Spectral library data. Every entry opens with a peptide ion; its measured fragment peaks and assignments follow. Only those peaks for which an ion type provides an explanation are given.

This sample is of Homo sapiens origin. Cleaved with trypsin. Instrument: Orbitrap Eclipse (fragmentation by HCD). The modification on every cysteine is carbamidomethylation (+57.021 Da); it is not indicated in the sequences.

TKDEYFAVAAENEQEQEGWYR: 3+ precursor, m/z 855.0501
120.081   57% imm F
175.119   59% y1
338.183   54% y2
581.281   53% y4
710.330   71% y5
837.370   32% b7-H2O
838.377   83% y6
954.461   48% b8
967.425   100% y7
1077.458   31% y8-H2O
1095.491   49% y8
1096.513   41% b10
1225.559   43% b11
Conf.: very high, 99%

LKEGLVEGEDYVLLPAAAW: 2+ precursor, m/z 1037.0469
136.075   9% imm Y
141.102   19% internal PA-CO
159.092   10% imm W
169.097   50% internal PA
205.097   27% y1
240.134   89% internal PAA
276.134   14% y2
282.181   7% internal LPA
311.171   64% internal PAAA
347.170   8% y3
353.216   11% b3-H2O
515.260   100% y5
628.341   12% y6
640.402   13% b6
769.442   7% b7
955.510   6% b9
1070.534   11% b10
1233.611   12% b11
1332.678   28% b12
1445.765   42% b13
1558.837   47% b14
Conf.: very high, 99%

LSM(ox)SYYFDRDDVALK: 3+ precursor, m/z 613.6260
129.102   64% y1-H2O
130.086   57% y1-NH3
136.076   32% imm Y
147.113   100% y1
173.129   53% a2
201.124   34% b2
235.075   26% internal SM(ox)
260.196   64% y2
331.235   24% y3
430.300   32% y4
539.779   19% y9²⁺
545.332   14% y5
621.312   33% y10²⁺
702.847   28% y11²⁺
737.360   14% y12-H2O²⁺
746.359   78% y12²⁺
746.858   82% y12²⁺ iso1
787.873   33% y13-CH4SO²⁺
819.876   27% y13²⁺
820.373   31% y13²⁺ iso1
831.392   89% y14-CH4SO²⁺
854.391   12% y14-H2O²⁺
863.392   56% y14²⁺
1078.554   24% y9
1241.626   22% y10
Conf.: very high, 99%